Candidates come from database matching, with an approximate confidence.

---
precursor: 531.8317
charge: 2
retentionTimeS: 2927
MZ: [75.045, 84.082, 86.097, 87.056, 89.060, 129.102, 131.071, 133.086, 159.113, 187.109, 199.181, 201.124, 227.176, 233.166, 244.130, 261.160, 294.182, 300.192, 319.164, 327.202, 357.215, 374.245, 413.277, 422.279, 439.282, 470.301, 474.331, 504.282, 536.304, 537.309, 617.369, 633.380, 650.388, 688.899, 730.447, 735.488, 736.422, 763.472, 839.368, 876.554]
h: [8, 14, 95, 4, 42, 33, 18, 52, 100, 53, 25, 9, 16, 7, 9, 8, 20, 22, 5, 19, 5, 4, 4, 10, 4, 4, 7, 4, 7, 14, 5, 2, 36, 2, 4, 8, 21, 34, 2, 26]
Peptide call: SVIILDKFK
Posterior probability: 99%
Modifications: none; Calculated monoisotopic mass: 1061.6485 Da; Precursor mass error: +0.3 ppm; Share of listed intensity explained: 69%; Bond coverage: 6 of 8; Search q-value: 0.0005; Protein match: Glideosome-associated connector (PF3D7_1361800, A0A5K1K8J3); Residues: 239-247; Taxon: Plasmodium falciparum; Order taken from the database: S1-V2, F8-K9
Marked peaks:
y2 294.18
y3 422.28
y4 537.31
y5 650.39
y6 763.47
y7 876.55
b2 187.11
b3 300.19
b4 413.28
y1-18 129.10
a2 159.11
int(II-28) 199.18
int(II) 227.18
int(DK) 244.13
int(LDK) 357.22
int(ILDK) 470.30
int(LDKF) 504.28
imm. K-17 84.08
imm. L/I 86.10

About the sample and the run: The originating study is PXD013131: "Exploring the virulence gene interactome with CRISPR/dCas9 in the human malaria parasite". Source species: Plasmodium falciparum 3D7. Conditions of this sample: strain: 3D7. The protease used was trypsin. Measured on Q Exactive HF-X (HCD).